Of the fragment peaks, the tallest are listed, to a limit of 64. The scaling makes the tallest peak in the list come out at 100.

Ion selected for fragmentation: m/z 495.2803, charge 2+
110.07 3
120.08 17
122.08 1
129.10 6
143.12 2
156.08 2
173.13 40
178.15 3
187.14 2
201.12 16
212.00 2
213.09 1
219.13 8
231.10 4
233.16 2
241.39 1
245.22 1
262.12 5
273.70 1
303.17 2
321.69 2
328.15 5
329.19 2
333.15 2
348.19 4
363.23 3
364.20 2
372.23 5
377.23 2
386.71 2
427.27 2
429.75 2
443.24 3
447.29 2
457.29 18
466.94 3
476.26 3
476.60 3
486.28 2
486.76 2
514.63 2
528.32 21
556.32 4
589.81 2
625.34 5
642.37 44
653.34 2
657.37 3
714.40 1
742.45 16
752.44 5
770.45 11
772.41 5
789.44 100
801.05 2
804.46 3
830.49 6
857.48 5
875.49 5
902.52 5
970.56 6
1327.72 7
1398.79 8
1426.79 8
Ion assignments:
120.08 Imm-F
129.10 y1-H2O
173.13 a2
201.12 b2
262.12 int(FN)
321.69 y6^2+
333.15 int(FNA)
348.19 b3
386.71 y7-NH3^2+
457.29 y4
486.76 precursor-NH3^2+
528.32 y5
625.34 y6-NH3
642.37 y6
772.41 y7-NH3
789.44 y7
902.52 y8
Proposed peptides:
* SLFNAPRGK, 99%
Mods: none; Molecular formula: C44H72N14O12; Theoretical neutral mass: 988.5454 Da; Precursor mass error: +0.6 ppm; Explained intensity: 64%; Cleavages seen: 5 of 8; From protein: 28S rRNA (cytosine(4447)-C(5))-methyltransferase (NOP2, P46087); Organism: Homo sapiens; Precursor neutral mass: 988.546 Da; Residues whose order the peaks leave open: P6-K9

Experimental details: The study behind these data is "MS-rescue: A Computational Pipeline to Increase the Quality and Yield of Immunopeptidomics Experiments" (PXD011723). Organism(s): Homo sapiens. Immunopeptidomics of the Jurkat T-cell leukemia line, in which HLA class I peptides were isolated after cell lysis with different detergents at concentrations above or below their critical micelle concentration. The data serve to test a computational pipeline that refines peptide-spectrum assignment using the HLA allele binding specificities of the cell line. Recorded for this sample: strain: Jurkat; material: cells; health: T-cell acute lymphoblastic leukemia; treatment: lysis with sodium deoxycholate; dose: 0.25% (w/v); extract: HLA class I immunoprecipitation (W6/32); fraction: pooled even fractions. No protease step here; the peptides were measured undigested. Instrument of acquisition: Orbitrap Fusion Lumos.